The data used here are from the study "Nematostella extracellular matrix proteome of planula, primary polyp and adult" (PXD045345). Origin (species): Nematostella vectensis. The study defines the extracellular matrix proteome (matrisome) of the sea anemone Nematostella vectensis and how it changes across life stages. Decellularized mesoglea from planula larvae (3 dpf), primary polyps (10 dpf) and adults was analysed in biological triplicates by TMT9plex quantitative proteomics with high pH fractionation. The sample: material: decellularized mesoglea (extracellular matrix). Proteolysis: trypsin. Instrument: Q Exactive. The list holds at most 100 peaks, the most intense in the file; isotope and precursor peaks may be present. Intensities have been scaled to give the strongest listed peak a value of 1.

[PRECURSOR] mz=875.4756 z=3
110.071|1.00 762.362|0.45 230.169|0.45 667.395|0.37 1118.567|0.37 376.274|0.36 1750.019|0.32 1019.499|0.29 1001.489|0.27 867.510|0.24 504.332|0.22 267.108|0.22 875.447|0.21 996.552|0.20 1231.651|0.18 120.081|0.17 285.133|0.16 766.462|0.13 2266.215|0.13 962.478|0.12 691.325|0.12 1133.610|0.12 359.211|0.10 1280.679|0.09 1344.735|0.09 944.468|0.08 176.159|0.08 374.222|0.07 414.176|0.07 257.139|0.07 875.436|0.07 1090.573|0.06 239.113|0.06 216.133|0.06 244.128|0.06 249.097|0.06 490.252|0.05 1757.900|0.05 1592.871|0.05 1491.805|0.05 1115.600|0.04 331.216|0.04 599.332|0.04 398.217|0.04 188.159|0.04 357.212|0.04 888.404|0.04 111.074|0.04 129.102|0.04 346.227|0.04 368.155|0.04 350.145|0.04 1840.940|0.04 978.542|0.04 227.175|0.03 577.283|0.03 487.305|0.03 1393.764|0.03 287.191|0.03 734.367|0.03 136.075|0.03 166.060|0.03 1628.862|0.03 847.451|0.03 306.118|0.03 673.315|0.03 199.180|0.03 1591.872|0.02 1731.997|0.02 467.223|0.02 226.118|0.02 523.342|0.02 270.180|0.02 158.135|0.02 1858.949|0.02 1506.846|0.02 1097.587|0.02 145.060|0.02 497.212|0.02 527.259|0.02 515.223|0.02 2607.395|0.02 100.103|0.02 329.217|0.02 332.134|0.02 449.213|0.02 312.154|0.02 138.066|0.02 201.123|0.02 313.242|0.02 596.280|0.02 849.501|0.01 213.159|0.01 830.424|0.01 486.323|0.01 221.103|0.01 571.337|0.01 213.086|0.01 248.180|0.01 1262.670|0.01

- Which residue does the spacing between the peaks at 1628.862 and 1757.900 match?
  Delta = 129.038; match: glutamate (E) (residue mass 129.043).

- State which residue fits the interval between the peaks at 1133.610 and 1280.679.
  The separation is 147.069, consistent with phenylalanine (F) at residue mass 147.068.

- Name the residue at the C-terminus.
  K, that is, lysine.

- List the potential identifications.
  1) [TMT6plex]-EMSNAISGVILFHETVYQK[TMT6plex] (near certain, 99%)

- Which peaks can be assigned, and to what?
  376.274 y1, 504.332 y2, 667.395 y3, 766.462 y4, 867.510 y5, 996.552 y6, 1133.610 y7, 1280.679 y8, 1393.764 y9, 1506.846 y10, 2266.215 y18, 359.211 b1, 490.252 b2, 577.283 b3, 691.325 b4, 762.362 b5, 962.478 b7, 1019.499 b8, 1118.567 b9, 1231.651 b10, 1344.735 b11, 1491.805 b12, 1628.862 b13, 1757.900 b14, 1858.949 b15, 486.323 y2-H2O, 487.305 y2-NH3, 849.501 y5-H2O, 978.542 y6-H2O, 1115.600 y7-H2O, 1262.670 y8-H2O, 673.315 b4-H2O, 944.468 b7-H2O, 1001.489 b8-H2O, 1840.940 b15-H2O, 331.216 a1, 734.367 a5, 1090.573 a9, 145.060 SG internal, 199.180 IL-CO internal, 201.123 IS internal, 213.159 VI internal, 226.118 SGV-H2O internal, 227.175 IL internal, 239.113 HE-CO internal, 244.128 SGV internal, 249.097 HE-H2O internal, 257.139 FH-CO internal, 267.108 HE internal, 270.180 GVI internal, 285.133 FH internal, 350.145 HET-H2O internal, 357.212 ISGV internal, 368.155 HET internal, 398.217 LFH internal, 414.176 FHE internal, 467.223 HETV internal, 515.223 FHET internal, 527.259 LFHE internal, 110.071 H immonium, 120.081 F immonium, 136.075 Y immonium, 230.169 tag ion, 111.074 H immonium isotope

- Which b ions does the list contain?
  b1, b2, b3, b4, b5, b7, b8, b9, b10, b11, b12, b13, b14 and b15.